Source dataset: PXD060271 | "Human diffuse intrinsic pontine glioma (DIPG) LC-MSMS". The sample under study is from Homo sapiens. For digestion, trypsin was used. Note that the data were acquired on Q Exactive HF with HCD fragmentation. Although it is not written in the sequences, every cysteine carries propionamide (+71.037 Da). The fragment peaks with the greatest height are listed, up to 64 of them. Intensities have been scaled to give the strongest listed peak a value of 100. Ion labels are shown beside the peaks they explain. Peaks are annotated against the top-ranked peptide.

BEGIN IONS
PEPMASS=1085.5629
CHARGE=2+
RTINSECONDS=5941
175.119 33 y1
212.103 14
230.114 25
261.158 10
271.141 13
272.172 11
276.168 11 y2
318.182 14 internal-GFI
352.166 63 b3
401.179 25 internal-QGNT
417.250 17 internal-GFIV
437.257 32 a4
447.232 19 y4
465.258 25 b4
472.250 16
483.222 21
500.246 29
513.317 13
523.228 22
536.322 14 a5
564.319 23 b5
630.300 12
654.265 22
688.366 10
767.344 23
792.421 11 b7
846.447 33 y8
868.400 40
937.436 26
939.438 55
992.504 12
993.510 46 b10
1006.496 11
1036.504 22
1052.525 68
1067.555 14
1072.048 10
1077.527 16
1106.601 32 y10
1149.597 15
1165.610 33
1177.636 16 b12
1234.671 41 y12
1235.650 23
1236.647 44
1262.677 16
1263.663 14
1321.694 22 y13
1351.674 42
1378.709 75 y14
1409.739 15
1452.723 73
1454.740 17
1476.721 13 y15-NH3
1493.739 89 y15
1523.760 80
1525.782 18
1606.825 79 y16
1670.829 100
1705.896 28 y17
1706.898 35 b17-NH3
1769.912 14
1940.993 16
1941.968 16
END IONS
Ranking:
1. FGFIVIDGSGALFGTLQGNTR, strong, 90%
Molecular formula: C99H152N26O29
Theoretical neutral mass: 2169.1219 Da
Matched intensity: 43%
Cleavages seen: 14 of 20
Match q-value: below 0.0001
Protein: Eukaryotic peptide chain release factor subunit 1 (ETF1, P62495)
Position in protein: 146-166
Measured neutral mass: 2169.111 Da
Order not shown by the fragments: F1-F3, G14-Q17, G18-N19